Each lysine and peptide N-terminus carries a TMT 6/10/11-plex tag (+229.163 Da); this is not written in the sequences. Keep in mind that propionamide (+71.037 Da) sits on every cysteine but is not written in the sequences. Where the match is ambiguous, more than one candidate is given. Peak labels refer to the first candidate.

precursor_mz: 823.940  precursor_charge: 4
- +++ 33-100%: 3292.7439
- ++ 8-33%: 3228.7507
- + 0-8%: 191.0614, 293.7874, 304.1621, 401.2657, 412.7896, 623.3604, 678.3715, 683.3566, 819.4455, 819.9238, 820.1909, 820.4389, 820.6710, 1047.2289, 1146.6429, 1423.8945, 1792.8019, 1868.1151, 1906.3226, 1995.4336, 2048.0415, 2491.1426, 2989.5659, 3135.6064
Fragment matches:
mz,ion
304.16,y2
2048.04,y15
683.36,y15 3+
401.27,b3 2+
1146.64,b6
623.36,b7 2+
2989.57,b20
819.45,prec-H2O 4+
3292.74,prec
Candidate: VKDTEDVPM(ox)ILVGNKCDLEDER (confidence 0.60); else something else (confidence 0.40)
Observed mass: 3291.731 Da

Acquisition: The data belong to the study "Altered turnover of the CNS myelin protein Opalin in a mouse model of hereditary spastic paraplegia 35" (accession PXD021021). Sample from Mus musculus. Experimental condition: material: brain myelin; mixed conditions: wild type and FA2H knockout at 6, 13 and 17 months. The digest was prepared with trypsin. The instrument was LTQ Orbitrap Velos. Fragment m/z values are singly charged equivalents where a charge could be assigned, and as recorded otherwise.